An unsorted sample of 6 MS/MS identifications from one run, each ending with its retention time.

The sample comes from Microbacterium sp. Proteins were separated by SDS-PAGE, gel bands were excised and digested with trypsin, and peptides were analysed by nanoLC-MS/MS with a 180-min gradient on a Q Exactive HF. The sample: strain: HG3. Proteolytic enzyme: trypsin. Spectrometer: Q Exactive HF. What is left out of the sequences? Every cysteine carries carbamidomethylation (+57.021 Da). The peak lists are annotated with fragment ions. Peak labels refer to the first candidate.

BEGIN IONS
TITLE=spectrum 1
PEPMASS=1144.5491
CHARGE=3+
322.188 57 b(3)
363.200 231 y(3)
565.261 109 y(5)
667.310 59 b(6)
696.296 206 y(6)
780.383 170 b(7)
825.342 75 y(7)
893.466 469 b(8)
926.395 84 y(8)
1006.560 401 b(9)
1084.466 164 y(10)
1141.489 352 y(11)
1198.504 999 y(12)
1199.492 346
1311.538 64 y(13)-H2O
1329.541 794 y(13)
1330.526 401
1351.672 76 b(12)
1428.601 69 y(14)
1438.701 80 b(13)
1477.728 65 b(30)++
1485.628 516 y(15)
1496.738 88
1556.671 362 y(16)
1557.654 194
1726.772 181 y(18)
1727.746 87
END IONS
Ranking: {"ALHTEDLLITDESGPIGLAGVMGGGTTEMSDSTR": 0.99}
Elution time: 97.8 minutes

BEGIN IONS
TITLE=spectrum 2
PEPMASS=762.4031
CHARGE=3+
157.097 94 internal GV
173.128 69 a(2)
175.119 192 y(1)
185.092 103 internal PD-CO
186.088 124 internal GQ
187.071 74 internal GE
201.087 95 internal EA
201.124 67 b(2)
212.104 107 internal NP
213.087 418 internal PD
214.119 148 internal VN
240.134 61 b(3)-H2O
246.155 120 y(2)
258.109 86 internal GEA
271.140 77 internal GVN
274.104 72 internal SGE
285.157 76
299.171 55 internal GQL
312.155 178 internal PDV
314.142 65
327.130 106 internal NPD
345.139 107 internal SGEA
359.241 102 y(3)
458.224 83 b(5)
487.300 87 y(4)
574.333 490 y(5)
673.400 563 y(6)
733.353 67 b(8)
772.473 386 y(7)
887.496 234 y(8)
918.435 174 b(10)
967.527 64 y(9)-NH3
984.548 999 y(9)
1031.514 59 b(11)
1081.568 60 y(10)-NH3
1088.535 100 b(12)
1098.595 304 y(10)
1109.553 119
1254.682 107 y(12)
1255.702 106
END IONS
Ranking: {"LSGEAFGAGQLGVNPDVVSQIAR": 0.99}
Elution time: 89.5 minutes

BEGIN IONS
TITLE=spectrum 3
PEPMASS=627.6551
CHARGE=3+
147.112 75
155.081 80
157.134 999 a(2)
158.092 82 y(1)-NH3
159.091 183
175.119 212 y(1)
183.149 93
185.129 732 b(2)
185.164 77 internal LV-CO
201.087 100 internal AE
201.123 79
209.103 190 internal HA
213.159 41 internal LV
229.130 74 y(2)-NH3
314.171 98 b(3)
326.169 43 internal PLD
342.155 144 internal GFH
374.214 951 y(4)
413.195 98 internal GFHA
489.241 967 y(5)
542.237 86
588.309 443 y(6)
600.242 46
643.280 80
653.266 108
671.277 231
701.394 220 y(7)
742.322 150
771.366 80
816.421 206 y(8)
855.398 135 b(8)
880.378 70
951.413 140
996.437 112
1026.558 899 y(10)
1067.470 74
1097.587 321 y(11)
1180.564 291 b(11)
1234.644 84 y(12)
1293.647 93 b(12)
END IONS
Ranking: {"LAEEGFHAPLDLVDGAAR": 0.99}
Elution time: 73.2 minutes

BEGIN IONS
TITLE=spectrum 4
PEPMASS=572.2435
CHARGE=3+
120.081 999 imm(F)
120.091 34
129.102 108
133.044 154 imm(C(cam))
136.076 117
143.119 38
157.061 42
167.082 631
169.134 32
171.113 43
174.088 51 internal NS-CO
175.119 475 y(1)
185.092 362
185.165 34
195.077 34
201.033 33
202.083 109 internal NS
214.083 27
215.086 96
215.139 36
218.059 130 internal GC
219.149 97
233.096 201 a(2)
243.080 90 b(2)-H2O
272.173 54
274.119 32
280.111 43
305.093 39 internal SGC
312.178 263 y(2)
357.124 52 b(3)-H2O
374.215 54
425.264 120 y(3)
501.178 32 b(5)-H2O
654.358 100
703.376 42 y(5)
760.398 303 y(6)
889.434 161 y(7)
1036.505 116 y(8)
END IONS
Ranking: {"EMNSGCFEGMFIHR": 0.99}
Elution time: 64.3 minutes

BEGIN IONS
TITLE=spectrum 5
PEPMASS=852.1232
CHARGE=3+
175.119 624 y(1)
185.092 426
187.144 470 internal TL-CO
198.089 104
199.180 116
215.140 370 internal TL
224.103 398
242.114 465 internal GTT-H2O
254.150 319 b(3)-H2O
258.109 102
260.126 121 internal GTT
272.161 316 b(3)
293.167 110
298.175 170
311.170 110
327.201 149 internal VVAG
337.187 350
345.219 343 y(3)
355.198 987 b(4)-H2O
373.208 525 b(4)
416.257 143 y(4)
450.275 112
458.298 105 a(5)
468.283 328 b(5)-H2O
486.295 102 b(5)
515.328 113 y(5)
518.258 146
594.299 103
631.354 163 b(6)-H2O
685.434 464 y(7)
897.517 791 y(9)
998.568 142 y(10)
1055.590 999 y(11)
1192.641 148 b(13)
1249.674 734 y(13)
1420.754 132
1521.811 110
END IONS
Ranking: {"IGTTLYGSLGATGIGHGTPDAVVAGLR": 0.99}
Elution time: 79.6 minutes

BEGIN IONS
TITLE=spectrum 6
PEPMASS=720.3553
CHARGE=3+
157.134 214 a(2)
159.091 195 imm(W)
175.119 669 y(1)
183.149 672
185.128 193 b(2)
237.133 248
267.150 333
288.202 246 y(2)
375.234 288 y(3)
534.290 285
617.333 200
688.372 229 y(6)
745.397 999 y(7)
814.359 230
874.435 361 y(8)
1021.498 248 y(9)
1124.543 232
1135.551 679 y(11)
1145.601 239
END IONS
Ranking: {"ALNEWAEPIGGFEGNAQSLR": 0.98}
Elution time: 83.1 minutes